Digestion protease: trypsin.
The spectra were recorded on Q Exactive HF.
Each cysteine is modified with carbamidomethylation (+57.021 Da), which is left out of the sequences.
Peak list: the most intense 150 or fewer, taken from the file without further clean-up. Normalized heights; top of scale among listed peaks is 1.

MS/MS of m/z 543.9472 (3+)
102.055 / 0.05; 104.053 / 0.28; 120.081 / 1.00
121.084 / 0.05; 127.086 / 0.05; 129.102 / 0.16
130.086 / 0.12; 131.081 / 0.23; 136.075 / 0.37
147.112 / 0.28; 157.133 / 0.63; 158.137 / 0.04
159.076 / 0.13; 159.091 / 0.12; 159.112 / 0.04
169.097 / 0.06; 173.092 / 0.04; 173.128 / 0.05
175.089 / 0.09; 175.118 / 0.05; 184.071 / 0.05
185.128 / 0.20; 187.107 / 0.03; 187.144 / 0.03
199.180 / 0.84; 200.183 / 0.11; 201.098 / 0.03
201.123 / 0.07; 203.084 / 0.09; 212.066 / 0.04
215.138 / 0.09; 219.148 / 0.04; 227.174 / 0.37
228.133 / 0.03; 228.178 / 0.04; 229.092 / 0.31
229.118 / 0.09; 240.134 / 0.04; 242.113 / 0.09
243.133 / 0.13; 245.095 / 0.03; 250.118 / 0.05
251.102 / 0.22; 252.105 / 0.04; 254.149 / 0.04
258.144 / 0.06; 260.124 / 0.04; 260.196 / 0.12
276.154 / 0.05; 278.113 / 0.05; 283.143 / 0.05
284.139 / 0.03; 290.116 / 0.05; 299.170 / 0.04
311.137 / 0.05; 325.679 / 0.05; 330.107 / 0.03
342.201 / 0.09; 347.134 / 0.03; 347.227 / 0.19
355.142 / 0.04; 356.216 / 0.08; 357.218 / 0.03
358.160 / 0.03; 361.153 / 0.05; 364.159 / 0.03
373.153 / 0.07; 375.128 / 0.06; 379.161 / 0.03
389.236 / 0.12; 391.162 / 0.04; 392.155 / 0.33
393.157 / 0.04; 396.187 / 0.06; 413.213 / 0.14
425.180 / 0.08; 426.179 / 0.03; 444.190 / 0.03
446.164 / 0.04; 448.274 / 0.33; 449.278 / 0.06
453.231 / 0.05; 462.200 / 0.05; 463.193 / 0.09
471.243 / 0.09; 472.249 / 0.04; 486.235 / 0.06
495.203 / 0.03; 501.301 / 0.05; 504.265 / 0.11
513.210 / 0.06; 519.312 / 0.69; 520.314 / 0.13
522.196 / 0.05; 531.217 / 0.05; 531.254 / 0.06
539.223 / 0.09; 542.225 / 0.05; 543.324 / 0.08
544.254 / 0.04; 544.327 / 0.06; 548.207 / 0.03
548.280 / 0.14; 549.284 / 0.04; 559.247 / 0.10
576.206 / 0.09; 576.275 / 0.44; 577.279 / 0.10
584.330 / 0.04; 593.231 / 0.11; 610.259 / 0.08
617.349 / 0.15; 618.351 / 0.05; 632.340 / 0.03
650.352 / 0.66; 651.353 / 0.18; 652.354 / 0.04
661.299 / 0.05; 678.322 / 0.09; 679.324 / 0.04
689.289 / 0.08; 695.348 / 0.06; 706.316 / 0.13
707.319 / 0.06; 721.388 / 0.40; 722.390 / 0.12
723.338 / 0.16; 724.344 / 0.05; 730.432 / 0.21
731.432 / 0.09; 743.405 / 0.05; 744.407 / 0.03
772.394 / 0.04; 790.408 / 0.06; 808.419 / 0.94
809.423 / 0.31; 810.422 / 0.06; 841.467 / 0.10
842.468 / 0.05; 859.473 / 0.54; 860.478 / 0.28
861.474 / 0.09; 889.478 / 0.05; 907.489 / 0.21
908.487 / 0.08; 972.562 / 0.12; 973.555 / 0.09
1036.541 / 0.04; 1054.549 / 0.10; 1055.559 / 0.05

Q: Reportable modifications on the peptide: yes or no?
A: No, nothing to report.

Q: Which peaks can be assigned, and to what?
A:
- immonium M, 104.053
- immonium F, 120.081
- immonium F isotope, 121.084
- y1-H2O, 129.102
- y1-NH3, 130.086
- internal-SA-CO, 131.081
- immonium Y, 136.075
- y1, 147.112
- a2, 157.133
- a2 isotope, 158.137
- internal-SA, 159.076
- internal-VS-CO, 159.112
- internal-VS-H2O, 169.097
- internal-AT, 173.092
- internal-SI-CO, 173.128
- internal-AM-CO, 175.089
- b2, 185.128
- internal-VS, 187.107
- internal-NN-CO, 201.098
- internal-SI, 201.123
- internal-AM, 203.084
- internal-IN, 228.133
- internal-NN, 229.092
- internal-VSA-H2O, 240.134
- internal-ATS-H2O, 242.113
- internal-NY-CO, 250.118
- internal-VSA, 258.144
- internal-ATS, 260.124
- y2, 260.196
- internal-NY, 278.113
- internal-YF-CO, 283.143
- internal-SAM, 290.116
- b3, 299.170
- internal-YF, 311.137
- y6 2+, 325.679
- y3, 347.227
- internal-SAMA, 361.153
- internal-MATS, 391.162
- internal-NNY, 392.155
- internal-NNY isotope, 393.157
- b4-NH3, 396.187
- b4, 413.213
- internal-NYF, 425.180
- y4, 448.274
- y4 isotope, 449.278
- y5-H2O, 501.301
- y5, 519.312
- y5 isotope, 520.314
- internal-NNYF, 539.223
- a5, 548.280
- a5 isotope, 549.284
- b5-NH3, 559.247
- b5, 576.275
- b5 isotope, 577.279
- y6-H2O, 632.340
- y6, 650.352
- y6 isotope, 651.353
- y6 2nd isotope, 652.354
- a6, 695.348
- b6-NH3, 706.316
- b6-NH3 isotope, 707.319
- y7, 721.388
- y7 isotope, 722.390
- b6, 723.338
- b6 isotope, 724.344
- y8-H2O, 790.408
- y8, 808.419
- y8 isotope, 809.423
- y8 2nd isotope, 810.422
- y9-H2O, 889.478
- y9, 907.489
- y9 isotope, 908.487
- y10-H2O, 1036.541
- y10, 1054.549
- y10 isotope, 1055.559

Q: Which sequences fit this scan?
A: AINNYFVSAMATSIK - 99%
Probably co-isolated: LLEILDLEK (2+), giving b2 227.174, y2 276.154, b3 356.216, y3 389.236, y4 504.265, y5 617.349, y6 730.432, y7 859.473, y8 972.562